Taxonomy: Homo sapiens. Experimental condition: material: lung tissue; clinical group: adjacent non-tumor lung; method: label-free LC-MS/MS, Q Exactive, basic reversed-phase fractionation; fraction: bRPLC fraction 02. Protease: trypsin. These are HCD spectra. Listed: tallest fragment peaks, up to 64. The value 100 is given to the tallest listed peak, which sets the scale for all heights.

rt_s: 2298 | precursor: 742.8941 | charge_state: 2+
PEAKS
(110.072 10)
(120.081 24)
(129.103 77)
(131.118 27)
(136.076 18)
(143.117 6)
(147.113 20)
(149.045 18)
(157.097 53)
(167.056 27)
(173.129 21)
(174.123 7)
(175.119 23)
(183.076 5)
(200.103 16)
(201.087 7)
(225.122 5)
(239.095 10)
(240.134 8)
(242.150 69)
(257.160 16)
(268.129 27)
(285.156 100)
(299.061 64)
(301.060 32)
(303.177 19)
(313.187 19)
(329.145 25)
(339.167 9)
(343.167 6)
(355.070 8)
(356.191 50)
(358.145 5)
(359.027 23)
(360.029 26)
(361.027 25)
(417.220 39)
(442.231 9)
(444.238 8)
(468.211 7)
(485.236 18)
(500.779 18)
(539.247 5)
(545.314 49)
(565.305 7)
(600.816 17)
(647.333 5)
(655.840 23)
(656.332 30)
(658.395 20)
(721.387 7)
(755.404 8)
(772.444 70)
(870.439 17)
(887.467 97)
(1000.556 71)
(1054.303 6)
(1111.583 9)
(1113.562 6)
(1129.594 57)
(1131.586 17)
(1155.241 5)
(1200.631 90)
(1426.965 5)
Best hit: [+43.0058]-LQAEIDNIKNQR
Assignment confidence: 99%
Formula: C61H105N21O22 | Calculated mass: 1483.7743 Da | Mass error: -0.4 ppm | Intensity explained: 67% | Bond coverage: 11 of 11 | Source protein: Keratin, type II cytoskeletal 7 (KRT7, P08729) | Species: Homo sapiens
Fragment matches: 129.103 (a1); 157.097 (b1); 175.119 (y1); 183.076 (int AE-H2O); 200.103 (int QA); 201.087 (int AE); 257.160 (a2); 268.129 (b2-NH3); 285.156 (b2); 303.177 (y2); 329.145 (int QAE); 339.167 (b3-NH3); 356.191 (b3); 417.220 (y3); 442.231 (int QAEI); 444.238 (y7++); 468.211 (b4-NH3); 485.236 (b4); 500.779 (y8++); 545.314 (y4); 565.305 (y9++); 600.816 (y10++); 647.333 (b11-NH3++); 655.840 (b11++); 656.332 (y11-NH3++); 658.395 (y5); 755.404 (y6-NH3); 772.444 (y6); 870.439 (y7-NH3); 887.467 (y7); 1000.556 (y8); 1111.583 (y9-H2O); 1129.594 (y9); 1200.631 (y10)